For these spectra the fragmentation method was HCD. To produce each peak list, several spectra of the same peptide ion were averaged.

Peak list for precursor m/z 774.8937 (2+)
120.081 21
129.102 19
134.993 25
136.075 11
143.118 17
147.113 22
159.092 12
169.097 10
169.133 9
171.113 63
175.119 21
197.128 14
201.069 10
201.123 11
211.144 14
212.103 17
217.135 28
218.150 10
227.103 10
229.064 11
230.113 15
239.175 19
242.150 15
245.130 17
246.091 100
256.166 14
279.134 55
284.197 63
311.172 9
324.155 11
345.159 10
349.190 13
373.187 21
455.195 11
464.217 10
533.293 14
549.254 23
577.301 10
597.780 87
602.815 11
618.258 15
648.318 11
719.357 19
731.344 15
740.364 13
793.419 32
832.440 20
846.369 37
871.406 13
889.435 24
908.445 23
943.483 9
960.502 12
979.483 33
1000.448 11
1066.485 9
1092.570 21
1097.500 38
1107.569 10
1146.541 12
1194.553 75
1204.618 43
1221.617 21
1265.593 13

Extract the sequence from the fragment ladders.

From precursor m/z 774.8937 and charge 2+, the neutral mass comes to 1547.773 Da.

y series read C-terminus first; origin at water plus a proton (19.018):
y1 147.113: +128.095 = K
y2 218.150: +71.037 = A
y3 349.190: +131.040 = M
y4 464.217: +115.027 = D
y5 577.301: +113.084 = L/I
y6 740.364: +163.063 = Y
y7 871.406: +131.042 = M
y8 1000.448: +129.042 = E
y9 1097.500: +97.052 = P
y10 1194.553: +97.053 = P
y11 1265.593: +71.040 = A
Whole peptide (MH+) minus the last y ion: 283.19 = unidentified residues

b series (read from the N-terminus; start 1.007, a proton):
b2 171.113: +170.106 = a mass that would fit A + V, or G + L/I
b3 284.197: +113.084 = L/I

What the steps support is [gap 170.106]LAPPEMYLDMAK; they leave the rest open. Any L could be I.

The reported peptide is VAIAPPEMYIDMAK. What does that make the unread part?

VA weighs 170.106, for the gap of 170.106.
The whole peptide comes to 1547.773 Da, against 1547.773 measured.

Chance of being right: 0.99
Peak labels:
147.11  y1
218.15  y2
349.19  y3
464.22  y4
577.30  y5
740.36  y6
871.41  y7
1000.45  y8
1097.50  y9
549.25  y9++
1194.55  y10
597.78  y10++
1265.59  y11
171.11  b2
284.20  b3
129.10  y1-H2O
201.12  y2-NH3
143.12  a2
256.17  int. AIA
324.16  int. PPE
455.20  int. PPEM
618.26  int. PPEMY
731.34  int. PPEMYI
136.08  Imm-Y